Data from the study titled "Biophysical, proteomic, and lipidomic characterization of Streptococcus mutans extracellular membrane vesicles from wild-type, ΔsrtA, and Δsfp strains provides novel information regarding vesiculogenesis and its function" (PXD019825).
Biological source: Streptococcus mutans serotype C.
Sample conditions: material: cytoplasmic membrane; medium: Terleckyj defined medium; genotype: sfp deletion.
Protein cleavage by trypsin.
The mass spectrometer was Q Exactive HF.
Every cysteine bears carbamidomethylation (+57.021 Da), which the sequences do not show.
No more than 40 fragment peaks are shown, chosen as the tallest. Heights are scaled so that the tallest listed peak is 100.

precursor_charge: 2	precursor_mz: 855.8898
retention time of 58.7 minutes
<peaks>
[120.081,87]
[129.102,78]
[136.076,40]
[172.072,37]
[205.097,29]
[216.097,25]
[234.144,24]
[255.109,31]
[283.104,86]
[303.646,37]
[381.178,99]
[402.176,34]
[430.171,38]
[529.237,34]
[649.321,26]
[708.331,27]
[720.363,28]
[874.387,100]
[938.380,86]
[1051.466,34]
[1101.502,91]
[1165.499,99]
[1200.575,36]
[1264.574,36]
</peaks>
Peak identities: 120.081 [F immonium]; 129.102 [y1-H2O]; 172.072 [b2]; 205.097 [int GF]; 234.144 [y2]; 283.104 [b4-NH3]; 381.178 [y3]; 430.171 [b5-NH3]; 529.237 [b6-NH3]; 708.331 [y6]; 874.387 [y8-CH4SO]; 938.380 [y8]; 1051.466 [y9]; 1165.499 [y10]; 1200.575 [y11-CH4SO]; 1264.574 [y11]
First choice: GNAGFVNLDDNNVM[+15.9949]SK (0.99)
Formula: C70H111N21O27S; Cleavages seen: 8 of 15; Protein match: Maltose/maltodextrin ABC transporter, sugar-binding protein MalX (malX, Q8DT28); Location: 225-240; Organism: Streptococcus mutans; Observed mass: 1709.765 Da